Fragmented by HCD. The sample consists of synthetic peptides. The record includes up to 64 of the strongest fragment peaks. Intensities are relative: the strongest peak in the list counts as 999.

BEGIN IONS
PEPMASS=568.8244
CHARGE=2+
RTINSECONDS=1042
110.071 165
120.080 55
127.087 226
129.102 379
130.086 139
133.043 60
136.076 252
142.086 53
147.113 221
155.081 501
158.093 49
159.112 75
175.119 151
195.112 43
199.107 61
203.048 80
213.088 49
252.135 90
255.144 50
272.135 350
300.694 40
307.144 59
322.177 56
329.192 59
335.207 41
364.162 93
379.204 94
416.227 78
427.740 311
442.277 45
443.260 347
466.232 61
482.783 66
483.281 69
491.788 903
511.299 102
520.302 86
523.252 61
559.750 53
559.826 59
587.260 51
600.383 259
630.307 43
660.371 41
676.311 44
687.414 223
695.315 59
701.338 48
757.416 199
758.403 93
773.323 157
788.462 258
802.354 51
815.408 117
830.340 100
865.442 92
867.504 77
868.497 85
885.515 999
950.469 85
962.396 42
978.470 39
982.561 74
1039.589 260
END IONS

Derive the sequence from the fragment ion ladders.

At charge 2+, a precursor m/z of 568.8244 gives a neutral mass of 1135.634 Da.

y series | from C-terminus | start H2O + H+ (19.018):
y1 147.113: +128.095 = K
y 600.383: +453.270 = a gap that this step does not resolve
y 687.414: +87.031 = S
y 788.462: +101.048 = T
y 885.515: +97.053 = P
y 982.561: +97.046 = P
y 1039.589: +57.028 = G
Last y -> MH+ (whole peptide): 97.05 = P

From the N-terminus, the b series, with one proton (1.007) as its origin:
b2 155.081: +154.074 = a gap that fits G + P (order open)
b3 252.135: +97.054 = P

From these steps alone: PGPPTS[453.270 Da]K.

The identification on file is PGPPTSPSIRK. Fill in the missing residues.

The gap of 453.270 is PSIR, calculated 453.270.
The peptide's calculated mass is 1135.635 Da.

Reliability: 99%
Peak assignments:
- y(1) +K, 147.113
- y(5), 600.383
- y(5)++, 300.694
- y(6) +S, 687.414
- y(7) +T, 788.462
- y(8) +P, 885.515
- y(8)++, 443.260
- y(9) +P, 982.561
- y(9)++, 491.788
- y(10) +G, 1039.589
- y(10)++, 520.302
- b(2) +PG, 155.081
- b(3) +P, 252.135
- y(1)-H2O, 129.102
- y(1)-NH3, 130.086
- y(6)-H2O++, 335.207
- y(8)-H2O, 867.504
- y(9)-H2O++, 482.783
- a(2), 127.087
- PP internal, 195.112
- PT internal, 199.107
- y(9)-H2O++ M+1, 483.281